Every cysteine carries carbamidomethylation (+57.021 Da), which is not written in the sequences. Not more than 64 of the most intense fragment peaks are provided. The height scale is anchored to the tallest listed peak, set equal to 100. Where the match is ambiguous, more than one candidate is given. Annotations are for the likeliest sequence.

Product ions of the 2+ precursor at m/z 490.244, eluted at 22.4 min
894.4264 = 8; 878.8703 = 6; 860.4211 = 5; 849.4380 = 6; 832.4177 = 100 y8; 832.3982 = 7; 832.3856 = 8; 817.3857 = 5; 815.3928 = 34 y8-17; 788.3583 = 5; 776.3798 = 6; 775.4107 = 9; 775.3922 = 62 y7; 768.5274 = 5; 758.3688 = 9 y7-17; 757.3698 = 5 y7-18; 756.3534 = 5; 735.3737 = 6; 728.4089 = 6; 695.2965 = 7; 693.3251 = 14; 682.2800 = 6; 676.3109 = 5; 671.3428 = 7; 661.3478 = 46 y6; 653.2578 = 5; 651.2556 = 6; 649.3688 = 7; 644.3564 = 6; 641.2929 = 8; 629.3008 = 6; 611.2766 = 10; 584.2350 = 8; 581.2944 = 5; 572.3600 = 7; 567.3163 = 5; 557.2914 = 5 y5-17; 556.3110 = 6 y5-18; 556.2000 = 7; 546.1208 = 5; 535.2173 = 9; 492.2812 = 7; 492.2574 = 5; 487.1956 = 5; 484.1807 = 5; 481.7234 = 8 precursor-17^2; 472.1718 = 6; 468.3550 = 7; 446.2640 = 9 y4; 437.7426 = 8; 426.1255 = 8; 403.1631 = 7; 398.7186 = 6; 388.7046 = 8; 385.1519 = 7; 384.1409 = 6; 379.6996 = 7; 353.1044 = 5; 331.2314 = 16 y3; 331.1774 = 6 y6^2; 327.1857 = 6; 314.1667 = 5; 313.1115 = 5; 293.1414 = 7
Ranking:
1. FGNSQDALK - high
Mods: none; Elemental formula: C42H66N12O15; Calculated monoisotopic mass: 978.4771 Da; Bond coverage: 5 of 8; Measured neutral mass: 978.473 Da; Order taken from the database: S4-Q5, A7-K9

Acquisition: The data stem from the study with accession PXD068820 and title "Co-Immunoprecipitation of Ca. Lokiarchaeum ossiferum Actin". Source species: Candidatus Lokiarchaeum ossiferum. The study asks which proteins interact with the archaeal actin homologue (Lokiactin) in the Asgard archaeon Candidatus Lokiarchaeum ossiferum, as part of work on actin-dependent protrusion dynamics and crawling motility. Formaldehyde-crosslinked enrichment cultures were lysed, and Lokiactin complexes were immunoprecipitated with an anti-Lokiactin antibody, with IgG beads as the negative control, in replicate pull-downs. Proteolysis was carried out with trypsin. Source instrument: timsTOF HT.